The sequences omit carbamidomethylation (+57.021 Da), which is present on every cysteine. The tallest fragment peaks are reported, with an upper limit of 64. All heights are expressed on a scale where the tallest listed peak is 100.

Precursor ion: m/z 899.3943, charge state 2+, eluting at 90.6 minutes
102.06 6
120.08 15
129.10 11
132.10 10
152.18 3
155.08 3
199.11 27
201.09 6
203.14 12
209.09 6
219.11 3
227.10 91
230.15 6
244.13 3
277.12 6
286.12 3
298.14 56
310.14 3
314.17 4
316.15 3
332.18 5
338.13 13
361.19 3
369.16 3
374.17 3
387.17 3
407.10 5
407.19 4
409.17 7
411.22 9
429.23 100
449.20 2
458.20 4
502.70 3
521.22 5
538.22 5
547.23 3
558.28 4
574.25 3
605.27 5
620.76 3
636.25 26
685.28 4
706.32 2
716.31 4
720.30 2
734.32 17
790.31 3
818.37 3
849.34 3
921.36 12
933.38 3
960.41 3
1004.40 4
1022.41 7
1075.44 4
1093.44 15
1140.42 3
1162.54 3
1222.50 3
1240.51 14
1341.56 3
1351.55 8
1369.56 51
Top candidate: TKMCDPGMTAFEPEAL
Confidence: 0.99
Mods: only the fixed ones
Matched intensity: 86%
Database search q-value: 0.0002
Protein match: Calcium/calmodulin-dependent protein kinase type II subunit alpha (CAMK2A, Q9UQM7)
Residues: 370-385
Ions assigned: 132.10 -> y1, 203.14 -> y2, 332.18 -> y3, 429.23 -> y4, 558.28 -> y5, 1162.54 -> y11, 230.15 -> b2, 361.19 -> b3, 521.22 -> b4, 636.25 -> b5, 921.36 -> b8, 1022.41 -> b9, 1093.44 -> b10, 547.23 -> b10²⁺, 1240.51 -> b11, 620.76 -> b11²⁺, 1369.56 -> b12, 685.28 -> b12²⁺, 314.17 -> y3-H2O, 411.22 -> y4-H2O, 1004.40 -> b9-H2O, 502.70 -> b9-H2O²⁺, 1075.44 -> b10-H2O, 538.22 -> b10-H2O²⁺, 1222.50 -> b11-H2O, 1351.55 -> b12-H2O, 1341.56 -> a12, 155.08 -> int PG, 199.11 -> int EP-CO, 201.09 -> int EA, 209.09 -> int EP-H2O, 219.11 -> int AF, 227.10 -> int EP, 277.12 -> int FE, 286.12 -> int PGM, 298.14 -> int PEA, 374.17 -> int FEP, 387.17 -> int PGMT, 407.10 -> int MCD, 449.20 -> int TAFE, 458.20 -> int PGMTA, 605.27 -> int PGMTAF, 102.06 -> imm. E, 120.08 -> imm. F

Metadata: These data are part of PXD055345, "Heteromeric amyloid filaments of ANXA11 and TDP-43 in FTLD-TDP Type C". Species sampled: Homo sapiens. Protein cleavage by chymotrypsin. How were the spectra acquired? On Q Exactive Plus, using HCD.